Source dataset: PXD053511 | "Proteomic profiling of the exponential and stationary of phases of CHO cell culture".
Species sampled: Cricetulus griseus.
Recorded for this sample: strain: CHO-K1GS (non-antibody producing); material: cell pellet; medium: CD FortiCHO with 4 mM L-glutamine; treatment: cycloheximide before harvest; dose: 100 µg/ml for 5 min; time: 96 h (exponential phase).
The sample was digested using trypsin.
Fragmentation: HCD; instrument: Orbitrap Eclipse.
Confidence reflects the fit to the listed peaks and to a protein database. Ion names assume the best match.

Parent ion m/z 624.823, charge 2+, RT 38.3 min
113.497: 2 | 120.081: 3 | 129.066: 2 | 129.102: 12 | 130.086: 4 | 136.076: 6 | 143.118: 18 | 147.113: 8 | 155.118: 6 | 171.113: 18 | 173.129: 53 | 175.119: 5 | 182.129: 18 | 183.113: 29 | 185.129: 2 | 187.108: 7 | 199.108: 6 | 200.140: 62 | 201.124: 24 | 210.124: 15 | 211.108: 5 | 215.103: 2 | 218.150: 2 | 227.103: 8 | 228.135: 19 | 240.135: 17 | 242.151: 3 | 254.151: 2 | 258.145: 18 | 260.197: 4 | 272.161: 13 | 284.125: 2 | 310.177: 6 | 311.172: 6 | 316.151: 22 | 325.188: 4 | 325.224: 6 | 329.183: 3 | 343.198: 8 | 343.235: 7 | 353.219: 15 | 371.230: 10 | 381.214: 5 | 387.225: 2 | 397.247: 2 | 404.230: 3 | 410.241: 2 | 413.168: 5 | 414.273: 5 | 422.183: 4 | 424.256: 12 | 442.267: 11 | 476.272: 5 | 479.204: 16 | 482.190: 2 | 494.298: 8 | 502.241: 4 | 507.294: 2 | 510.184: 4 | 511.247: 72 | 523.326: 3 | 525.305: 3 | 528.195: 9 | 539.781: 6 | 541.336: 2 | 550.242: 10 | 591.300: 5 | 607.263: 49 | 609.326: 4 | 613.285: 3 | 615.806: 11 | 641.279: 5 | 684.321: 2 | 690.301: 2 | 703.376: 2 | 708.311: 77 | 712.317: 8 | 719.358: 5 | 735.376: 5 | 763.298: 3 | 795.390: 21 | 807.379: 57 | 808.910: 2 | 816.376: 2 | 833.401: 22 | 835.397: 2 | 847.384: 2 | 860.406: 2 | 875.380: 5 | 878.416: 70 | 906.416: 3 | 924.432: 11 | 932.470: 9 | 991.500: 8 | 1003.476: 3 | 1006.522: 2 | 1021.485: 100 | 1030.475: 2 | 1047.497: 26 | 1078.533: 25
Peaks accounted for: {"143.118": "a2", "171.113": "b2", "175.119": "y1", "240.135": "b3-H2O", "254.151": "internal SIA-H2O", "258.145": "b3", "272.161": "internal SIA", "329.183": "internal AVTG", "343.235": "a4", "353.219": "b4-H2O", "371.230": "b4", "414.273": "a5", "422.183": "y3", "424.256": "b5-H2O", "442.267": "b5", "479.204": "y4", "523.326": "b6-H2O", "541.336": "b6", "550.242": "y5", "607.263": "y6", "690.301": "y7-H2O", "708.311": "y7", "807.379": "y8", "860.406": "y9-H2O", "878.416": "y9", "991.500": "y10", "1078.533": "y11"}
Putative IDs:
1) AVSIAVTGAGSC[Carbamidomethyl]R, 0.99
Calculated monoisotopic mass: 1247.6292 Da
Share of listed intensity explained: 39%
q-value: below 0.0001
Residues whose order the peaks leave open: A1-V2, S11-C12
Probably co-isolated: SLDVNQDSELK, 2+, precursor 624.31. Ions: y1 147.113, b2 201.124, y2 260.197, b3 316.151, y4 476.272, y5 591.300, y6 719.358, y7 833.401, y8 932.470, y9 1047.497